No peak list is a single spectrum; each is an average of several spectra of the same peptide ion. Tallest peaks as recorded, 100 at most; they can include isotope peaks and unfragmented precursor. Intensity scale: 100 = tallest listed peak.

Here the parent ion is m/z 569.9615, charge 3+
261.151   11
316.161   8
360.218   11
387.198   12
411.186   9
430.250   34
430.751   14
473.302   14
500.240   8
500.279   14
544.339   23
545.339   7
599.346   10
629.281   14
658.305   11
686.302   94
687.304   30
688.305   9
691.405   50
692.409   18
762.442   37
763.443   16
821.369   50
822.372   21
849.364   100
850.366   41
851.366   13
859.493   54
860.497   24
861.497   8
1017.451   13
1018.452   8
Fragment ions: {"261.151": "y2 +NK", "360.218": "y3 +V", "473.302": "y4 +L", "544.339": "y5 +A", "691.405": "y6 +F", "762.442": "y7 +A", "859.493": "y8 +P", "430.250": "y8²⁺", "500.240": "b4", "629.281": "b5 +E", "686.302": "b6 +G", "849.364": "b7 +Y", "1017.451": "b9 +PA", "658.305": "a6", "821.369": "a7", "316.161": "int PAF", "387.198": "int PAFA", "500.279": "int PAFAL", "599.346": "int PAFALV", "430.751": "y8²⁺ iso1", "545.339": "y5 iso1", "687.304": "b6 iso1", "688.305": "b6 iso2", "692.409": "y6 iso1", "763.443": "y7 iso1", "822.372": "a7 iso1", "850.366": "b7 iso1", "851.366": "b7 iso2", "860.497": "y8 iso1", "861.497": "y8 iso2", "1018.452": "b9 iso1"}
Best candidate: VRDEEGYPAFALVNK
Probability: 99%
Not ruled out: none in contention
Mods: none | Elemental formula: C77H118N20O24 | Matched intensity: 99% | Cleavages seen: 10 of 14

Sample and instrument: Source organism: Zea mays. Spectra were acquired by CID fragmentation.